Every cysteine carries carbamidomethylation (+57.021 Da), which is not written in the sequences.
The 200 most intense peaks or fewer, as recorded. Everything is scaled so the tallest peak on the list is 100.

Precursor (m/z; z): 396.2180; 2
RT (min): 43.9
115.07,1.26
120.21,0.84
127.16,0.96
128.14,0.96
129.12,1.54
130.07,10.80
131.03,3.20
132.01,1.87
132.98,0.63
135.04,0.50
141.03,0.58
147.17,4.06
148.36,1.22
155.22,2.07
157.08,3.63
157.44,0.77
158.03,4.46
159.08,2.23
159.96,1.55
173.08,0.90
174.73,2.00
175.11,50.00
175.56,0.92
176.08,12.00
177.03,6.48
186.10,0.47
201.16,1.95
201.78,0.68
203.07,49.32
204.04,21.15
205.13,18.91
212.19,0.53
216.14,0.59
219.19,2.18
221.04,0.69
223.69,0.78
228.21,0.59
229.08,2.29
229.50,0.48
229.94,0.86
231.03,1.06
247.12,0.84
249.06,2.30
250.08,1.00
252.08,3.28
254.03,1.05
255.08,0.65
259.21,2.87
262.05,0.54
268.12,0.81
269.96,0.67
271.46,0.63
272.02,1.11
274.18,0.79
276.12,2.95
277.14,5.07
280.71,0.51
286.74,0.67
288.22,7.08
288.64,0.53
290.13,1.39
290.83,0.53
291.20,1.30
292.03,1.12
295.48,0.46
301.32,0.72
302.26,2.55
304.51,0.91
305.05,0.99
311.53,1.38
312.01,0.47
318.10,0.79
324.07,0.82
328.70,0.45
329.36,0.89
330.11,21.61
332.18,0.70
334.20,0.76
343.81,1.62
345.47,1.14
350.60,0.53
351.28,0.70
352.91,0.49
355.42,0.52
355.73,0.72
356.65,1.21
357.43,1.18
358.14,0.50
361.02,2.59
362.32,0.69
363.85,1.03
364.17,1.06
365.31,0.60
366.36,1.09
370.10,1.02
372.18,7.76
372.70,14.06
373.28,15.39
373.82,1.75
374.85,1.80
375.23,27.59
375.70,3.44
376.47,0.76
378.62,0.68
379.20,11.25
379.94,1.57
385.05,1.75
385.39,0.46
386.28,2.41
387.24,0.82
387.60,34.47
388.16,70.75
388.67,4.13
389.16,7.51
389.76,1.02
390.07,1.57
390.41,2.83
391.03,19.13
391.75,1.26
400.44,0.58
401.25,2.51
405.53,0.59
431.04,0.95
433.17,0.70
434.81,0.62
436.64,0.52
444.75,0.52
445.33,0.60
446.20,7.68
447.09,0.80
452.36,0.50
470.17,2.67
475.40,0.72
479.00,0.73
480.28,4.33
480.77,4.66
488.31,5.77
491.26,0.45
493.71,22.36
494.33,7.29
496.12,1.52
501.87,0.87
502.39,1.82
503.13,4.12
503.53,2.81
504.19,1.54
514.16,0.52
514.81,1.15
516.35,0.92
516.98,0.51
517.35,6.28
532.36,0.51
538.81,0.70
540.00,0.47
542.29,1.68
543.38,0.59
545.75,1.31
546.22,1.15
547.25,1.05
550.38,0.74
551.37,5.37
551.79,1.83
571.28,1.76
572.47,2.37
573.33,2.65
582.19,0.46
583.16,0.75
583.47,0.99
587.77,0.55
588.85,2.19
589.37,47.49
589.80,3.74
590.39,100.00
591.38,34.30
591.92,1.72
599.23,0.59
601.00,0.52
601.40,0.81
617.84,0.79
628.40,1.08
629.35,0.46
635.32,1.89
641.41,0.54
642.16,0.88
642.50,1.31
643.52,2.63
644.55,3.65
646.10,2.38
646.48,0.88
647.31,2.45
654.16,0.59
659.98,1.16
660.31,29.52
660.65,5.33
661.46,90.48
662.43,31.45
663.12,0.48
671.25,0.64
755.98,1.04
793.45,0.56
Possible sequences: {"MATIVEK": "99%"}
Mods: none
Chemical formula: C34H62N8O11S
Calculated monoisotopic mass: 790.4259 Da
Mass error: -5.6 ppm
Share of listed intensity explained: 32%
Cleavages seen: 4 of 6
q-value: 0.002
Protein match: OBG-type G domain-containing protein (AB1Y20_023004, A0AB34JCU6)
Peak labels: y1 (147.17) | y3 (375.23) | y5 (589.37) | y6 (660.31) | b2 (203.07) | y1-NH3 (130.07) | y2-NH3 (259.21) | a2 (175.11) | parent-H2O++ (387.60) | parent-NH3++ (388.16)

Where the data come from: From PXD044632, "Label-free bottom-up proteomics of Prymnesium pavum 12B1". Biological source: Prymnesium parvum. Sample details: strain: 12B1; material: lyophilized cell pellet; extract: tryptic peptides (urea/SDS lysate). The digest was prepared with trypsin. Data were collected with CID fragmentation on Orbitrap Fusion. MS2 resolution: low (0.5 m/z tolerance).